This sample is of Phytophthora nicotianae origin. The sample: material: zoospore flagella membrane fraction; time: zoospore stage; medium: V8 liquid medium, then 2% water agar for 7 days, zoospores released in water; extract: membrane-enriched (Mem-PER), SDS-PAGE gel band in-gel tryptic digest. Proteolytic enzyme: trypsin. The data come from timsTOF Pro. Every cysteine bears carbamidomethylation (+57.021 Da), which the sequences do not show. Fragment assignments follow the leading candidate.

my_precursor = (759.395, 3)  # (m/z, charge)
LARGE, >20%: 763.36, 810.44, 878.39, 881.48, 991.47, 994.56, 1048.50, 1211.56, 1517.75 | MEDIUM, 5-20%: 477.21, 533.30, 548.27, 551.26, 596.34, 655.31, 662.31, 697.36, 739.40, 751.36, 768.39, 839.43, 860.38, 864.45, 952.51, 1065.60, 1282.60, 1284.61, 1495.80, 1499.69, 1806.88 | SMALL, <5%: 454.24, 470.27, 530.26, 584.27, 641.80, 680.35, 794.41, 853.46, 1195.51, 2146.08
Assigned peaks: y6 (548.27), y7 (662.31), y8 (763.36), y9 (878.39), y10 (991.47), y11 (1048.50), y12 (1211.56), y13 (1282.60), y13 2+ (641.80), y19 (1806.88), b4 (470.27), b7 (739.40), b8 (810.44), b9 (881.48), b10 (994.56), b11 (1065.60), y6-H2O (530.26), y9-H2O (860.38), b9-NH3 (864.45), b15-H2O (1495.80)
Candidates, best first:
#1 IINEPTAAALAYGLDTNAGTDGK, 0.90
Mods: none; Theoretical neutral mass: 2275.1332 Da; Intensity explained: 77%; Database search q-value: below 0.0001; Measured neutral mass: 2275.163 Da; Stretches of unproven order: I1-E4, P5-A7, A18-K23